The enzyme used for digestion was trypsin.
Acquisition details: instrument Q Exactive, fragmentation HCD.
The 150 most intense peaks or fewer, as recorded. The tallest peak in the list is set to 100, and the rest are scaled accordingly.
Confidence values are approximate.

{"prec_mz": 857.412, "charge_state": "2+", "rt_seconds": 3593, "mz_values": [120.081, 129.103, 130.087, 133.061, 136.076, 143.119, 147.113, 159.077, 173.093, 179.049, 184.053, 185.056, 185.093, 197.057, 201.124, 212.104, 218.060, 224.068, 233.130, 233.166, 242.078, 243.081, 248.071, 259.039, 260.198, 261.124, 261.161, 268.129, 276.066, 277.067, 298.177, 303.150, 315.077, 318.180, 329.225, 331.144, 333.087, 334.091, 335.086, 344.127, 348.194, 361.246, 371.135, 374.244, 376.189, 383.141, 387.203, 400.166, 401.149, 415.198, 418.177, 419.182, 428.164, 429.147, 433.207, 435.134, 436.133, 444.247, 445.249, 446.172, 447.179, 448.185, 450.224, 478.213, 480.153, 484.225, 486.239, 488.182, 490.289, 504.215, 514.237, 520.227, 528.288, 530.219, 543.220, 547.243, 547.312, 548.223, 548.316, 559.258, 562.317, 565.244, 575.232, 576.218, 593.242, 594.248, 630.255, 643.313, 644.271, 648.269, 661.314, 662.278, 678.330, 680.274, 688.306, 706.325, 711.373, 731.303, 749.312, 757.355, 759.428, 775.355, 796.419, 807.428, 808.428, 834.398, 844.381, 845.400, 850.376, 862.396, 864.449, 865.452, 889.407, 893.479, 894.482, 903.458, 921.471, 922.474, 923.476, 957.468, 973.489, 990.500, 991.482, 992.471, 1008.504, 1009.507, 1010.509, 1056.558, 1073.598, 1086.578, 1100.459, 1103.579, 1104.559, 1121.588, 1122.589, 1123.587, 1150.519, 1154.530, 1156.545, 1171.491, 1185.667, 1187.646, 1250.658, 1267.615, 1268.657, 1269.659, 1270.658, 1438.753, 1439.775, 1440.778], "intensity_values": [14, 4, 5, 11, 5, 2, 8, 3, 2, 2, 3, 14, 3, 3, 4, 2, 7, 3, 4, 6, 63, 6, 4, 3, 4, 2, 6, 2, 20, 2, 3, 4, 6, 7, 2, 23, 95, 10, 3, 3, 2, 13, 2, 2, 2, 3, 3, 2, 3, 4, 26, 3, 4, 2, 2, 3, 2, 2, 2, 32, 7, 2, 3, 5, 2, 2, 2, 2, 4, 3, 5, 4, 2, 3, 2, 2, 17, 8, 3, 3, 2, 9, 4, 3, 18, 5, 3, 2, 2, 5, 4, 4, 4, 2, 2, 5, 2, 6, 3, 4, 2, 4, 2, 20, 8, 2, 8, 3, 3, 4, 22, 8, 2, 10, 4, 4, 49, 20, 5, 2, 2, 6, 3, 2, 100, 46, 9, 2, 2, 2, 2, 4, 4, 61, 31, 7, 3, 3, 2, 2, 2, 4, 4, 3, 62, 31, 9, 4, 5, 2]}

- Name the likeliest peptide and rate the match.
  DC[+57.0215]GLFLSGGPYGETIK
Conf.: confident
Alternatives: none found

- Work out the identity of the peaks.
  120.081 immonium F | 129.103 y1-H2O+ | 130.087 y1-NH3+ | 136.076 immonium Y | 147.113 y1+ | 201.124 internal-LS | 212.104 internal-GGP | 218.060 internal-C[+57.0215]G | 233.130 internal-PY-CO | 233.166 internal-LF-CO | 248.071 a2+ | 260.198 y2+ | 261.124 internal-PY | 261.161 internal-LF | 276.066 b2+ | 277.067 b2+ 13C | 315.077 b3-H2O+ | 318.180 internal-GLF | 331.144 internal-C[+57.0215]GL | 333.087 b3+ | 334.091 b3+ 13C | 348.194 internal-FLS | 361.246 y3+ | 374.244 internal-LFL | 418.177 a4+ | 419.182 a4+ 13C | 428.164 b4-H2O+ | 446.172 b4+ | 447.179 b4+ 13C | 448.185 b4+ 13C2 | 478.213 internal-C[+57.0215]GLF | 490.289 y4+ | 547.312 y5+ | 548.316 y5+ 13C | 565.244 a5+ | 575.232 b5-H2O+ | 593.242 b5+ | 594.248 b5+ 13C | 678.330 a6+ | 706.325 b6+ | 711.373 y14-NH3++ | 807.428 y7+ | 808.428 y7+ 13C | 850.376 b8+ | 864.449 y8+ | 865.452 y8+ 13C | 903.458 y9-H2O+ | 921.471 y9+ | 922.474 y9+ 13C | 923.476 y9+ 13C2 | 990.500 y10-H2O+ | 991.482 y10-NH3+ | 1008.504 y10+ | 1009.507 y10+ 13C | 1010.509 y10+ 13C2 | 1103.579 y11-H2O+ | 1104.559 y11-NH3+ | 1121.588 y11+ | 1122.589 y11+ 13C | 1123.587 y11+ 13C2 | 1268.657 y12+ | 1269.659 y12+ 13C | 1270.658 y12+ 13C2 | 1438.753 y14+

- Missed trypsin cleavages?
  It has none.

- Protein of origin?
  (thale cress) hypothetical protein (At4g07820, A0A654FMC7, Arabidopsis thaliana), residues 67 to 82.

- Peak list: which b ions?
  b2, b3, b4, b5, b6 and b8.

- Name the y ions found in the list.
  y1, y2, y3, y4, y5, y7, y8, y9, y10, y11, y12 and y14.